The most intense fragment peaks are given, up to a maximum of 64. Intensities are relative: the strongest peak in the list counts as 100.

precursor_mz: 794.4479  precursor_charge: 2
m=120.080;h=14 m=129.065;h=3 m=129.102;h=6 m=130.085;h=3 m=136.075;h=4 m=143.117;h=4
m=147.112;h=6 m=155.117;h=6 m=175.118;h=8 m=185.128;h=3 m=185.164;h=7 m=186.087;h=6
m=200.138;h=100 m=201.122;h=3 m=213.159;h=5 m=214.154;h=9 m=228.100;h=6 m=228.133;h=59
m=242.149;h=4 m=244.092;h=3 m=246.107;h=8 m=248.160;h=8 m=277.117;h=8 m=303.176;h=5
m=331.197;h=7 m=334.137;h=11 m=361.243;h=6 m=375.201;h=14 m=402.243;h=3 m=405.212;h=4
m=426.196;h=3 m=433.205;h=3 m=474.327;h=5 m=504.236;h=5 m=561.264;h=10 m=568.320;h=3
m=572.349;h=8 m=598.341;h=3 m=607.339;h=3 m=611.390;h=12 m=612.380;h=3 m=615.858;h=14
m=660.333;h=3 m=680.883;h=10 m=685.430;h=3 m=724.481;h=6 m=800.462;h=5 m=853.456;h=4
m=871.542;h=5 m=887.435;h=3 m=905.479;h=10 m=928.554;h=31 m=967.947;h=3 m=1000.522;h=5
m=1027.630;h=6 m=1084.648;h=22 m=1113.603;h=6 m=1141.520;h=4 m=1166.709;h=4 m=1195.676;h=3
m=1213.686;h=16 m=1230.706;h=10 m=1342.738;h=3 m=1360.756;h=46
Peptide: [Carbamidomethyl]-AVFEGVGFIHLLTK, more likely than not, 80%
Marked peaks:
120.080	imm. F
129.065	b1
129.102	y1-18
130.085	y1-17
147.112	y1
200.138	a2
228.133	b2
248.160	y2
277.117	internal-FE
334.137	internal-FEG
361.243	y3
375.201	b3
433.205	internal-VFEG
474.327	y4
561.264	b5
598.341	y11-18^2+
611.390	y5
660.333	b6
680.883	y12^2+
871.542	y7
928.554	y8
1027.630	y9
1084.648	y10
1195.676	y11-18
1213.686	y11
1342.738	y12-18
1360.756	y12

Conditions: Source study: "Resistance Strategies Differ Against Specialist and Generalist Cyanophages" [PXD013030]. Sample details: organism: Synechococcus; treatment: cyanophage infection. The protease here was trypsin. Fragmentation was carried out by HCD, with Q Exactive as the instrument.